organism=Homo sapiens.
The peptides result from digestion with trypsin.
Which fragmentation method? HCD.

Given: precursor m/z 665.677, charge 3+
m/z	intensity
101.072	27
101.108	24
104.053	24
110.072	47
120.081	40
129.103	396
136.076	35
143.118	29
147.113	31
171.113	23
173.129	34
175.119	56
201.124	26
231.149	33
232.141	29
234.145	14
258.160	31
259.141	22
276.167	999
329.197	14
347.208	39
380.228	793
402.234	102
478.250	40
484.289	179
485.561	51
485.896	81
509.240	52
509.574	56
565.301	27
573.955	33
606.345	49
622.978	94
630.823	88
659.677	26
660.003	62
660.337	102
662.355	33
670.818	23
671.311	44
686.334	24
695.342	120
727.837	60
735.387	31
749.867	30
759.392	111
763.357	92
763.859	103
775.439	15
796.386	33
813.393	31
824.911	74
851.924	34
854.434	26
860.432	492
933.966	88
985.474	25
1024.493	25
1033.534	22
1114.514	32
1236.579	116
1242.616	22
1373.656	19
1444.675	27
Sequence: KFAMKEMGTPDVRIDTR (99%)
Modifications: none
Calculated mass: 1994.0078 Da
Taxon: Homo sapiens
Neutral mass: 1994.009 Da
Order not fixed by the main ion series: G8-T9, P10-D11, V12-D15
Ion assignments: [(175.119, "y1+"), (380.228, "y6++"), (565.301, "y10++"), (630.823, "y11++"), (695.342, "y12++"), (759.392, "y13++"), (824.911, "y14++"), (573.955, "y15+++"), (933.966, "y16++"), (622.978, "y16+++"), (347.208, "b3+"), (478.250, "b4+"), (606.345, "b5+"), (735.387, "b6+"), (1024.493, "b9+"), (1236.579, "b11+"), (860.432, "b15++"), (686.334, "y12-H2O++"), (258.160, "b2-H2O+"), (329.197, "b3-H2O+"), (851.924, "b15-NH3++"), (101.108, "a1+"), (659.677, "prec-H2O+++"), (660.003, "prec-NH3+++"), (484.289, "internal DVRI"), (104.053, "immonium M"), (120.081, "immonium F"), (660.337, "prec-NH3+++ iso1")]